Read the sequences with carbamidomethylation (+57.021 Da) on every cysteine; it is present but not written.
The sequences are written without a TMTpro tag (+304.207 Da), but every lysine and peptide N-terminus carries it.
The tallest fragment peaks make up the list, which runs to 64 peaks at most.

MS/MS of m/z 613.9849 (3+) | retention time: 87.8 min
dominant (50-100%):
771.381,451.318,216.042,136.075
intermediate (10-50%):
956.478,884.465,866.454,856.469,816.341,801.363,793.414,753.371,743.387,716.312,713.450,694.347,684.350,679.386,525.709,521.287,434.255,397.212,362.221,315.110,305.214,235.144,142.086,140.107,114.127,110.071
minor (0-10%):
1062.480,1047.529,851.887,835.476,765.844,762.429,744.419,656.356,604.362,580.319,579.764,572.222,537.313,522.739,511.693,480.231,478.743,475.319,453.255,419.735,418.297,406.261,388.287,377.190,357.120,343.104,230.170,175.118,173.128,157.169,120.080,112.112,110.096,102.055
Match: ESYSIYVY[Phospho]K
Certainty: 99%
Mods: phosphorylation on Y8
Formula: C71[13C]14H129N12[15N]4O26P
Monoisotopic mass: 1838.9353 Da
Mass error: -1.3 ppm
Share of listed intensity explained: 61%
Backbone bonds with an ion: 8 of 8
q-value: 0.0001
Assigned peaks:
m/z 102.055: E immonium
m/z 136.075: Y immonium
m/z 216.042: Y(ph) immonium
m/z 305.214: tag ion
m/z 315.110: int. VY[Phospho]-CO
m/z 343.104: int. VY[Phospho]
m/z 397.212: y3²⁺
m/z 406.261: a1
m/z 434.255: b1
m/z 451.318: y1
m/z 478.743: y4²⁺
m/z 521.287: b2
m/z 656.356: a3
m/z 684.350: b3
m/z 694.347: y2
m/z 743.387: a4
m/z 753.371: b4-H2O
m/z 771.381: b4
m/z 793.414: y3
m/z 856.469: a5
m/z 866.454: b5-H2O
m/z 884.465: b5
m/z 956.478: y4
m/z 1047.529: b6

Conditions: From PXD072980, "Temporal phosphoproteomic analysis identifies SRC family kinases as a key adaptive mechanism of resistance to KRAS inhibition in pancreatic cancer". The sample originates from Homo sapiens. Tryptic peptides TMT-labelled and pooled; phosphotyrosine immunoprecipitation (4G10, PT66) then Fe-NTA cleanup; C18 capillary nanoLC, DDA on Orbitrap Exploris 480; crude total peptides run on Q Exactive Plus for channel normalisation. The sample: strain: Panc 04.03; material: pancreatic cancer cells. Digest: trypsin. Recorded with HCD fragmentation (instrument: Orbitrap Exploris 480).